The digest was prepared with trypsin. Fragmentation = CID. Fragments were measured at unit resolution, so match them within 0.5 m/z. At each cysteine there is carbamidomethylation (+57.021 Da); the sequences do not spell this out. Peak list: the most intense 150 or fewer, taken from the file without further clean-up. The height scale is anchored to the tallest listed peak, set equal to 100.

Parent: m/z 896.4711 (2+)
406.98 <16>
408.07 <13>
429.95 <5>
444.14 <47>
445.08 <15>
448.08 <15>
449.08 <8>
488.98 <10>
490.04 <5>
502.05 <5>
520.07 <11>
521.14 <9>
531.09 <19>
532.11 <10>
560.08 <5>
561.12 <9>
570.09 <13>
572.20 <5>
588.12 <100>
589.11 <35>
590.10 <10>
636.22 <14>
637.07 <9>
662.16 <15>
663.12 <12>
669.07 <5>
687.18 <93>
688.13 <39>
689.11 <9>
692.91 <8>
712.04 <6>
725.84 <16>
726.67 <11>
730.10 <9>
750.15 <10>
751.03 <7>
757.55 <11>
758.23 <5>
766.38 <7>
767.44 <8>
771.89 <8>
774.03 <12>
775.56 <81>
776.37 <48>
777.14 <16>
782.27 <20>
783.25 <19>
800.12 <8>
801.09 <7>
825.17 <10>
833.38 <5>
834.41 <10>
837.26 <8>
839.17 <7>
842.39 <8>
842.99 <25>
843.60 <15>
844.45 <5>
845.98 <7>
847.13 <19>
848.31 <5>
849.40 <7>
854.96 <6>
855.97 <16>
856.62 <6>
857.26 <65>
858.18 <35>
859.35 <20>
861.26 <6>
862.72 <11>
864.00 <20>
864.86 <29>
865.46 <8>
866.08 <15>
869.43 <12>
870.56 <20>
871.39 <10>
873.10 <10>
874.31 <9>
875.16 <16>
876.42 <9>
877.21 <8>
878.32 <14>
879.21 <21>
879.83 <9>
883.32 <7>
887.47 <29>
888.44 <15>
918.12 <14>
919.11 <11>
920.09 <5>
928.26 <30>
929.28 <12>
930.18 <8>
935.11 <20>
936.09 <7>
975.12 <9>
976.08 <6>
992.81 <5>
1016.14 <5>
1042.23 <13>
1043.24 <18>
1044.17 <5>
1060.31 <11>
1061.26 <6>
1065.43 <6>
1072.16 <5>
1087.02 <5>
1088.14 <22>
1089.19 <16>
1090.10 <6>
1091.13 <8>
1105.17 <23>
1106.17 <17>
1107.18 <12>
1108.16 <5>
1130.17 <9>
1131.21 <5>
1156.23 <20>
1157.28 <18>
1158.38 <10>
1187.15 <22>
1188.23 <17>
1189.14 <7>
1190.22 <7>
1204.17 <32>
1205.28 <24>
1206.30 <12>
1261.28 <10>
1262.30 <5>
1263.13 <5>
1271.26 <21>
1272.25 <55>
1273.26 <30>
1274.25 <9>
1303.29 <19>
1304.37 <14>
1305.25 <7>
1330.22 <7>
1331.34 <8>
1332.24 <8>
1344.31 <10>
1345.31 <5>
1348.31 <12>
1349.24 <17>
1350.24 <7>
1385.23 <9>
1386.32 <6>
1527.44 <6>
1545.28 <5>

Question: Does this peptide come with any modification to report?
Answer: Yes, oxidation on M4.

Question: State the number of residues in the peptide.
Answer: Number of residues: 17.

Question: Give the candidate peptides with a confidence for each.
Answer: LDIM(+15.99)FNNAGIVGSPVTK, 99%

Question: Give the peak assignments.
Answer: 444.14 is y4, 531.09 is y5, 588.12 is y6, 687.18 is y7, 800.12 is y8, 857.26 is y9, 928.26 is y10, 1042.23 is y11, 1156.23 is y12, 1303.29 is y13, 725.84 is y14²⁺, 488.98 is b4, 636.22 is b5, 750.15 is b6, 864.00 is b7, 935.11 is b8, 1105.17 is b10, 1204.17 is b11, 1261.28 is b12, 1348.31 is b13, 669.07 is y7-H2O, 839.17 is y9-H2O, 847.13 is b7-NH3, 918.12 is b8-NH3, 975.12 is b9-NH3, 1331.34 is b13-NH3, 1527.44 is b15-NH3, 782.27 is y15²⁺ or y8-H2O, 887.47 is precursor-H2O²⁺, 445.08 is y4+i, 589.11 is y6+i, 688.13 is y7+i, 848.31 is b7-NH3+i, 858.18 is y9+i, 929.28 is y10+i, 936.09 is b8+i, 976.08 is b9-NH3+i, 1106.17 is b10+i, 1157.28 is y12+i, 1205.28 is b11+i, 1262.30 is b12+i, 1304.37 is y13+i, 1332.24 is b13-NH3+i

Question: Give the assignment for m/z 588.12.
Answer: That's y6 at m/z 588.12, in other words the last 6 residues (GSPVTK), charge 1+.

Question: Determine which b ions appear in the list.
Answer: b4, b5, b6, b7, b8, b10, b11, b12 and b13.